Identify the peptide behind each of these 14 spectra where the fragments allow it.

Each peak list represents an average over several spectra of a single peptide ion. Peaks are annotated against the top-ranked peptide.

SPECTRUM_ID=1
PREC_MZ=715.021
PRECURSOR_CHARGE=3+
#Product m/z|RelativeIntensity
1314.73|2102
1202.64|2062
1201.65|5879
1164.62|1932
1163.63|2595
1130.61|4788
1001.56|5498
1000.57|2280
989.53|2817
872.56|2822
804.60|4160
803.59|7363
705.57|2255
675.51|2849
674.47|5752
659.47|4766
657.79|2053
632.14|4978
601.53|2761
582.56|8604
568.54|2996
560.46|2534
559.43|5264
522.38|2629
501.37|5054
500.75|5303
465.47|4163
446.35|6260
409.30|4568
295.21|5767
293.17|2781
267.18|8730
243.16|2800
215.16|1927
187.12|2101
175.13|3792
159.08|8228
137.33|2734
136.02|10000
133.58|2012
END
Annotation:
  136.02 imm Y
  175.13 y1
  267.18 a2
  295.21 b2
  409.30 y3
  501.37 y8 2+
  522.38 y4
  601.53 y10 2+
  657.79 y11 2+
  659.47 y5
  872.56 y7
  989.53 y16-H2O 2+
  1001.56 y8
  1130.61 y9
  1201.65 y10
  1202.64 y10 M+1
  1314.73 y11
ID: FFLEYELAEENVHIAYR 99%

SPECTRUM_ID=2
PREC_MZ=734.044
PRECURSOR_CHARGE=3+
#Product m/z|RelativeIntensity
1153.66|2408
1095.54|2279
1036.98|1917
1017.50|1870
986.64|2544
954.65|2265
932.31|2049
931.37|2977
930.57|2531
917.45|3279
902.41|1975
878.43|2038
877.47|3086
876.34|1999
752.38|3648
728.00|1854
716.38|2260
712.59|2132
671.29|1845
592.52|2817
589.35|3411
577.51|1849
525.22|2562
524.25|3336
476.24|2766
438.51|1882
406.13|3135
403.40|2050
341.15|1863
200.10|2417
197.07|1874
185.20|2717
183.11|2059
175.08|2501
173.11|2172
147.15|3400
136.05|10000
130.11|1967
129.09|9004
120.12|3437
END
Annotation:
  129.09 y1-H2O
  147.15 y1
  200.10 a2
  341.15 b3
  406.13 y4
  524.25 b9 2+
  577.51 y11 2+
  728.00 parent-H2O 3+
  917.45 y9
  930.57 y17 2+
  931.37 b8-NH3
  932.31 b8-NH3 M+1
  1036.98 y19 2+
  1153.66 y11
ID: KVLSEM(ox)DQ(deam)VHVLEGLVSGDK 90%

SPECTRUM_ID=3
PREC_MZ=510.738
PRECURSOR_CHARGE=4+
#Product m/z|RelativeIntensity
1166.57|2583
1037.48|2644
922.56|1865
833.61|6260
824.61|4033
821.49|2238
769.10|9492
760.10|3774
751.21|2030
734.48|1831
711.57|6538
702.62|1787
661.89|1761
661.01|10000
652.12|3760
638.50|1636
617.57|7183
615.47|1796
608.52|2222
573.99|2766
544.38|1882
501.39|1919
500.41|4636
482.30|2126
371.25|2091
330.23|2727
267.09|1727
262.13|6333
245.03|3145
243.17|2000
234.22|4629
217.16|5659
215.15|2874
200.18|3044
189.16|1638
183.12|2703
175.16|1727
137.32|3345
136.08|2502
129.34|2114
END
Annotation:
  234.22 y2
  262.13 b2
  371.25 y3
  482.30 y4-H2O
  500.41 y4 or y8 2+
  573.99 y9 2+
  608.52 y10-H2O 2+
  615.47 y5
  617.57 y10 2+
  661.01 y11 2+
  711.57 y12 2+
  769.10 y13 2+
  833.61 y14 2+
ID: FNLEDTSSFRDLDEHSK 99%

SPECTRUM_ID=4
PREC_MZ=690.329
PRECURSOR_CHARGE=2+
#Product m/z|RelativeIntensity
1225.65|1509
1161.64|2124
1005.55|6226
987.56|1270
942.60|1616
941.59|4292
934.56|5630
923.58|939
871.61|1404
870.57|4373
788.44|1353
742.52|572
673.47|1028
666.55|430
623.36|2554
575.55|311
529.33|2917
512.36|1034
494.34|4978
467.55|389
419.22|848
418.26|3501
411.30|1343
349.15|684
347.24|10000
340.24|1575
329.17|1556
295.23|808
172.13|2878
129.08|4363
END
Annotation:
  129.08 y1-H2O
  347.24 a4
  418.26 a5
  494.34 y4
  529.33 b6-H2O
  623.36 y5
  934.56 y8
  987.56 y9-H2O
  1005.55 y9
  1225.65 y11
ID: GPGYATPLEAM(ox)EK 90%

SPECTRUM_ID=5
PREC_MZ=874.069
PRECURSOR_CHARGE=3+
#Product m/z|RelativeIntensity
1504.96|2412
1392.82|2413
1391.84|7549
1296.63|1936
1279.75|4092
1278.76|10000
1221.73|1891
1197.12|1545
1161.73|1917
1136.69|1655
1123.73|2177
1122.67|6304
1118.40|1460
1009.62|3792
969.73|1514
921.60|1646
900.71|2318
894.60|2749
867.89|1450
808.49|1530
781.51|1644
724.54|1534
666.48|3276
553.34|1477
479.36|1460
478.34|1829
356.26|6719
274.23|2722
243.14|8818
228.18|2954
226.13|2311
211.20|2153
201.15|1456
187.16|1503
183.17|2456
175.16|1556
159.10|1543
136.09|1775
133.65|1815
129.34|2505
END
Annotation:
  211.20 b2-NH3
  228.18 b2
  808.49 y6
  900.71 y14 2+
  921.60 y7
  1136.69 y9
  1161.73 y18 2+
  1197.12 y19 2+
  1296.63 y10
ID: INASC(cam)QFFQDIC(cam)SQLENDFRK 90%

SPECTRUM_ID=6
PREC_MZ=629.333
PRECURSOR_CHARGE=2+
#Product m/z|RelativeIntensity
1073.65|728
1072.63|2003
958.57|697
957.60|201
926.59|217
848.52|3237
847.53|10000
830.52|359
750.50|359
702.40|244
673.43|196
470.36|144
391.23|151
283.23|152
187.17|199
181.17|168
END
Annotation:
  283.23 b3
  750.50 y6
  830.52 y7-NH3
  847.53 y7
  848.52 y7 M+1
  957.60 y8-H2O
  958.57 y8-NH3
  1072.63 y9
  1073.65 y9 M+1
ID: GKPQPNFDQVK 90%

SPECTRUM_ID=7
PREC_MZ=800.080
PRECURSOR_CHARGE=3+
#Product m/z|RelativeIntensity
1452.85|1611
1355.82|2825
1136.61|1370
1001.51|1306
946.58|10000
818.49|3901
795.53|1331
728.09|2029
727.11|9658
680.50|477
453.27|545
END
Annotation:
  727.11 y14 2+
  818.49 b7
  946.58 b8
  1355.82 y13
  1452.85 y14
ID: GRDVFNEKPPPEELLSASDLGK 60%; another sequence or form 40%

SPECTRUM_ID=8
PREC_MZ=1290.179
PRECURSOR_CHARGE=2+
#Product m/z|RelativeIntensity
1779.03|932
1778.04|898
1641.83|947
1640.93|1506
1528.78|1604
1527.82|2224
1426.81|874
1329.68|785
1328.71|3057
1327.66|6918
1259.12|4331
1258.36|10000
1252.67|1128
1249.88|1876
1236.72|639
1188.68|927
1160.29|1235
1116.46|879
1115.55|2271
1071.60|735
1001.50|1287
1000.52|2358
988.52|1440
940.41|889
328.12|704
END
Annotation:
  988.52 y18 2+
  1000.52 y9
  1001.50 y9 M+1
  1115.55 y10
  1116.46 y10 M+1
  1160.29 y22 2+
  1252.67 b12
  1327.66 y12
  1328.71 y12 M+1
  1426.81 y13
  1527.82 y14
  1528.78 y14 M+1
  1640.93 y15
  1641.83 y15 M+1
  1778.04 y16
  1779.03 y16 M+1
ID: IM(ox)ATNGVVHLTVPDDLEGVSNILR 90%

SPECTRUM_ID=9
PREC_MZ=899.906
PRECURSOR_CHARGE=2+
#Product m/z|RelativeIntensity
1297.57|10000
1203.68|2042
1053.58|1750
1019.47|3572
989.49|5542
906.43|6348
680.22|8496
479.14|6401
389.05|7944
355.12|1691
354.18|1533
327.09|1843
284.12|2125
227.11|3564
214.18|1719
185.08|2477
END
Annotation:
  389.05 b4
  680.22 y5
  906.43 y7
  1019.47 y8
  1297.57 y10
ID: GTDDIYDLLIEEDC(cam)K 90%

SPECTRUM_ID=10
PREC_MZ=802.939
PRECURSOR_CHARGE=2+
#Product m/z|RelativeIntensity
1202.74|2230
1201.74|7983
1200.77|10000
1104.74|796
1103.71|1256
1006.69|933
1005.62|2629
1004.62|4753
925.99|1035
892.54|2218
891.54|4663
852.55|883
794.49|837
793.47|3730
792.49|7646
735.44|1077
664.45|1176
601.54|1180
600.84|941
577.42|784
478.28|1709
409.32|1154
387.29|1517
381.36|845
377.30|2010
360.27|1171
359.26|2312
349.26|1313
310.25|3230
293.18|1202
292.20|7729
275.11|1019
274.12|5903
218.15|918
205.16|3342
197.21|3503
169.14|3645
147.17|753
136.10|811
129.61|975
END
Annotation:
  147.17 y1
  205.16 b2
  218.15 y2
  274.12 b3-H2O
  292.20 b3
  349.26 y3
  377.30 a4
  387.29 b4-H2O
  478.28 y4
  577.42 y5
  600.84 y12 2+
  601.54 b6
  664.45 y6
  735.44 y7
  792.49 y8
  793.47 y8 M+1
  852.55 b9-H2O
  891.54 y9
  892.54 y9 M+1
  1004.62 y10
  1005.62 y10 M+1
  1103.71 y11
  1104.74 y11 M+1
  1200.77 y12
  1201.74 y12 M+1
ID: FGSLPVLVGASVEMAK 99%

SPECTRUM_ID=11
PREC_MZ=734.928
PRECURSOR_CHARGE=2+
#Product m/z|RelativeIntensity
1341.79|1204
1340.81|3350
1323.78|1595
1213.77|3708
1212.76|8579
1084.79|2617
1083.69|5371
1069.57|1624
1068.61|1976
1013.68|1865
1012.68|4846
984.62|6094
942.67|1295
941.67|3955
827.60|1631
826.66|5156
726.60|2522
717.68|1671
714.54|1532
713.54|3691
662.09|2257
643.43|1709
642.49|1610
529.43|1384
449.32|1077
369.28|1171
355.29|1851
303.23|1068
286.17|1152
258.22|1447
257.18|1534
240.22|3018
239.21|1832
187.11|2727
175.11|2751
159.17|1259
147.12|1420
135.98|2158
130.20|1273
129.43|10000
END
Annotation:
  175.11 y1
  239.21 b2-H2O
  240.22 b2-NH3
  257.18 b2
  286.17 y2-NH3
  303.23 y2
  369.28 b3-NH3
  529.43 y4
  642.49 y5
  643.43 b6
  662.09 y12-H2O 2+
  713.54 y6
  714.54 y6 M+1
  826.66 y7
  827.60 y7 M+1
  941.67 y8
  942.67 y8 M+1
  1012.68 y9
  1013.68 y9 M+1
  1083.69 y10
  1084.79 y10 M+1
  1212.76 y11
  1213.77 y11 M+1
  1323.78 y12-NH3
  1340.81 y12
  1341.79 y12 M+1
ID: KQEAADIALLLQR 99%

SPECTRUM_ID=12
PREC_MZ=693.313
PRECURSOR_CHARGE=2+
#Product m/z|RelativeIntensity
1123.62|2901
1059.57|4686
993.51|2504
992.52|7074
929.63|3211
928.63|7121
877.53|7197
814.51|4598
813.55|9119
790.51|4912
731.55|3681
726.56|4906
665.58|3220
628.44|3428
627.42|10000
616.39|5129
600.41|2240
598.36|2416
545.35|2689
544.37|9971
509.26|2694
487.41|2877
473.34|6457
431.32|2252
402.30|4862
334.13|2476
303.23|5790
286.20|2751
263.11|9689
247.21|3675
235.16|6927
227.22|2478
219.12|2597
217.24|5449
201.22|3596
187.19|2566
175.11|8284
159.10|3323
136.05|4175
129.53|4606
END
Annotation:
  175.11 y1
  235.16 a2
  263.11 b2
  286.20 y2-NH3
  303.23 y2
  402.30 y3
  473.34 y4
  509.26 b4
  544.37 y5
  545.35 y5 M+1
  790.51 y7
  877.53 y8
  992.52 y9
  993.51 y9 M+1
  1123.62 y10
ID: FDMDSVM(ox)AAVQR 99%

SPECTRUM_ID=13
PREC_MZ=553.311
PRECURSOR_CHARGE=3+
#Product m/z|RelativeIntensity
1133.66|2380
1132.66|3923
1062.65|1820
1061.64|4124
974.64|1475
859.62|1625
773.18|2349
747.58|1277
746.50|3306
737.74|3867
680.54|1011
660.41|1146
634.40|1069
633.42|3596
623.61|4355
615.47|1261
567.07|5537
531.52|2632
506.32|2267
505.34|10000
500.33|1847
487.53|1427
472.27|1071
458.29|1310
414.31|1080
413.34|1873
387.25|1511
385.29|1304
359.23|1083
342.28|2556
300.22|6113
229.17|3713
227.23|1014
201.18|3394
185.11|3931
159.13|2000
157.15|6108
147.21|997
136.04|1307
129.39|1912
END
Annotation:
  147.21 y1
  157.15 a2
  185.11 b2
  300.22 b3
  385.29 a4
  413.34 b4
  505.34 y4
  506.32 y4 M+1
  531.52 y9 2+
  567.07 y10 2+
  623.61 y11 2+
  633.42 y5
  634.40 y5 M+1
  737.74 y13 2+
  746.50 y6
  747.58 y6 M+1
  773.18 y14 2+
  859.62 y7
  974.64 y8
  1061.64 y9
  1062.65 y9 M+1
  1132.66 y10
  1133.66 y10 M+1
ID: LADLLASDILKPC(cam)TK 99%

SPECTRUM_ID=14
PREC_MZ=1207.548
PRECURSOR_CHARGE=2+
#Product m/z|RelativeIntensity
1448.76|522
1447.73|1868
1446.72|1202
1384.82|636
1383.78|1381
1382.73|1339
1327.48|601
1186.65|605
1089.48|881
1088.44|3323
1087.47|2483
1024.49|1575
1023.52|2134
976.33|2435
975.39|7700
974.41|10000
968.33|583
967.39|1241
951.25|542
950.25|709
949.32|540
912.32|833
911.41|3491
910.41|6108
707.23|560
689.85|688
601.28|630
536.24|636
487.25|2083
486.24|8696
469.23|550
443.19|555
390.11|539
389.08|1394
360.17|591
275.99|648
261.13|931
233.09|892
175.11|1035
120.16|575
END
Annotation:
  175.11 y1
  233.09 a2
  261.13 b2
  389.08 y3
  390.11 b3
  469.23 y4-NH3
  486.24 y4
  487.25 y4 M+1
  601.28 y5
  950.25 b8-H2O
  968.33 b8
  974.41 y8
  975.39 y8 M+1
  1087.47 y9
  1186.65 y10
  1327.48 b11
  1446.72 y12
ID: FLQ(deam)M(ox)SDDNPYVIPEM(ox)DPTLR 55%; FLQM(ox)SDDN(deam)PYVIPEM(ox)DPTLR 45%
The fragments leave the site open.

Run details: Organism(s): Zea mays. Frag. method: HCD. The fragment scans are low resolution (about ±0.5 m/z).